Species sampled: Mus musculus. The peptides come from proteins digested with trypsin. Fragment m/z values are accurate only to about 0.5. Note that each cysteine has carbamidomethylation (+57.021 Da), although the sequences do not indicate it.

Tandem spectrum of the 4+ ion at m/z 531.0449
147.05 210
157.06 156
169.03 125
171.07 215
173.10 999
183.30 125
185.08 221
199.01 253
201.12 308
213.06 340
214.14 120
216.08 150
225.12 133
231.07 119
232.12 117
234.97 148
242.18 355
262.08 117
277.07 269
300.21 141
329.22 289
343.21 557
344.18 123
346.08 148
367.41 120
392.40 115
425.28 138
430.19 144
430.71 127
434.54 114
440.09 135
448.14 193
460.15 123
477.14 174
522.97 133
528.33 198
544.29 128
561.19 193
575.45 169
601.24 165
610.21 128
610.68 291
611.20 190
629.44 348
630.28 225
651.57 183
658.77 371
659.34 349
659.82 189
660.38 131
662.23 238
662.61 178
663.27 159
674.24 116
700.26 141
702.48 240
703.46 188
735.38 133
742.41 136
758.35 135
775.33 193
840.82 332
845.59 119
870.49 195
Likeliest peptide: LQSLFESPDFSKITGKPVK (firm)
Formula: C98H157N23O29
Calculated mass: 2120.1518 Da
Precursor error: -0.6 ppm
Explained intensity: 26%
Bonds covered: 11 of 18
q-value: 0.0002
Protein match: Pigment epithelium-derived factor (Serpinf1, P97298)
Protein positions: 333-351
Taxon: Mus musculus
Order not shown by the fragments: L1-Q2, F5-E6, P8-S11, G15-K16, P17-V18
Matched peaks: 147.05 is y1 | 225.12 is b2-17 | 242.18 is b2 | 329.22 is b3 | 343.21 is y3 | 528.33 is y5 | 629.44 is y6 | 658.77 is y12^2 | 702.48 is y13^2 | 742.41 is y7 | 840.82 is y15^2 | 870.49 is y8